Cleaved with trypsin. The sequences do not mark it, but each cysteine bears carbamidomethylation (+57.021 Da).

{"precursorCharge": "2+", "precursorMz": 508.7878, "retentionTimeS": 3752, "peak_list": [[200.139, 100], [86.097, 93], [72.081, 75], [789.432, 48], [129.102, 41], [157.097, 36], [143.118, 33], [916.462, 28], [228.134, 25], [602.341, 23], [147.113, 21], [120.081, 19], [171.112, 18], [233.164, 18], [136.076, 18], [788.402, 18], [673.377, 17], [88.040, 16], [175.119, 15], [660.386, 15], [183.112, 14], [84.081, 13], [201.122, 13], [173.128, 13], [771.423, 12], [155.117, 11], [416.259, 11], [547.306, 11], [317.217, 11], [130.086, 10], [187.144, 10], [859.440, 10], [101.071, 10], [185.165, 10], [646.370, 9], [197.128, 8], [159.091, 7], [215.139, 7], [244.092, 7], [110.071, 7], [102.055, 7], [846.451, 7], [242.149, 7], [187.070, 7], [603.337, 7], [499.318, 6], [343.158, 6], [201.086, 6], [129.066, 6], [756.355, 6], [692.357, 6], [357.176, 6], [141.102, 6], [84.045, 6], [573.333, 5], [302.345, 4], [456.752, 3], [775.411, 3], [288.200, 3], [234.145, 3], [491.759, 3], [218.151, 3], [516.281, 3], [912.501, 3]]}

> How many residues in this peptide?
A total of 9 residues.

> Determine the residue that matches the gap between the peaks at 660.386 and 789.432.
The step is 129.046; glutamate (E) has residue mass 129.043 and matches it.

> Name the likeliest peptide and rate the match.
NIELTEGLK
Confidence: strong, 90%

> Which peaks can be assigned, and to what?
imm E-H2O 84.05
imm K-NH3 84.08
imm L/I 86.10
imm E 102.06
y1-H2O 129.10
y1-NH3 130.09
y1 147.11
a2 200.14
b2 228.13
y3 317.22
b3 357.18
y5 547.31
y6 660.39
y7-H2O 771.42
y7 789.43
Likely interfering peptide: VGADAWQLR (2+), giving b2 157.10, y1 175.12, y2 288.20, b4 343.16, y3 416.26, y4 602.34, y5 673.38, y6 788.40, y7 859.44, y8 916.46